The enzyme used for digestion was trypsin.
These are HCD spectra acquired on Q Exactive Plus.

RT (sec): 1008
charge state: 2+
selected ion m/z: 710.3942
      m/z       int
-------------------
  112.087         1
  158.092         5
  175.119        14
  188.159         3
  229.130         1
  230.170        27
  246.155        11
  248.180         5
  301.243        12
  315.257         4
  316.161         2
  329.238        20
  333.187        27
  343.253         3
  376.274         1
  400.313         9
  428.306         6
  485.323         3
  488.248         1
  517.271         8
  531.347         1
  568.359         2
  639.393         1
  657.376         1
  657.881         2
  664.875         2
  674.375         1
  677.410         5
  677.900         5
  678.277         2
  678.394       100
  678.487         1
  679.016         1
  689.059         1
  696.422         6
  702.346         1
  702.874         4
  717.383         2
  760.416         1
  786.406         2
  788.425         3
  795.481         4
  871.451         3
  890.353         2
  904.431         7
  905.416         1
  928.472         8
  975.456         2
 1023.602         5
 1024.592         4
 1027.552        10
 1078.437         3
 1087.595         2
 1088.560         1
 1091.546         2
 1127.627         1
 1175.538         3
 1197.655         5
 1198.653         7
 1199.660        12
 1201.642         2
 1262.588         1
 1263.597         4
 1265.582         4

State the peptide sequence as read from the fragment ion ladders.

The precursor ion at m/z 710.3942 carries charge 2+, so its neutral mass is 1418.774 Da.

y ladder (C-terminus first), start = water + proton (19.018):
y1 175.119: +156.101 = R
y2 246.155: +71.036 = A
y3 333.187: +87.032 = S
y? 717.383: +384.196 = a gap that this step does not resolve
y? 788.425: +71.042 = A
y? 1091.546: +303.121 = maybe M(+15.99) + R; order not shown
Going from the last y ion to the whole peptide (MH+): 328.24 = V with the terminal +229.16

Take a proton (1.007) as the start and read the b series from the N-terminus:
b1 329.238: +328.231 = V with the terminal +229.16
b2 428.306: +99.068 = V
b3 485.323: +57.017 = G
b? 760.416: +275.093 = maybe M(+15.99) + Q; order not shown
b? 1087.595: +327.179 = a gap that this step does not resolve
From the last b ion to the whole peptide (MH+, less water): 314.18 = a gap that this step does not resolve

Between the cleavages of b 485.323 and y 788.425, by the precursor mass: 147.04 = M(+15.99)
Between the cleavages of b 760.416 and y 717.383, by the precursor mass: 57.01 = G

These steps get as far as [TMT6plex]-VVGM[Oxidation]AG<gap 327.179>SAR, leaving the gaps open.

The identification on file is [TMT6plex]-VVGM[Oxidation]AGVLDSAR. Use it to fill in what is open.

The gap of 327.179 is VLD, calculated 327.179.
Peptide mass: 1418.775 Da (calculated).

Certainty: high
Ion assignments: 112.087: immonium R-NH3, 158.092: y1-NH3, 175.119: y1, 229.130: y2-NH3, 230.170: tag ion, 246.155: y2, 301.243: a1, 316.161: y3-NH3, 329.238: b1, 333.187: y3, 400.313: a2, 428.306: b2, 485.323: b3, 568.359: b4-CH4SO, 678.394: precursor-CH4SO 2+, 696.422: b6-CH4SO, 717.383: y7, 760.416: b6, 788.425: y8, 975.456: y10-NH3, 1023.602: b9-CH4SO, 1027.552: y11-CH4SO, 1087.595: b9, 1091.546: y11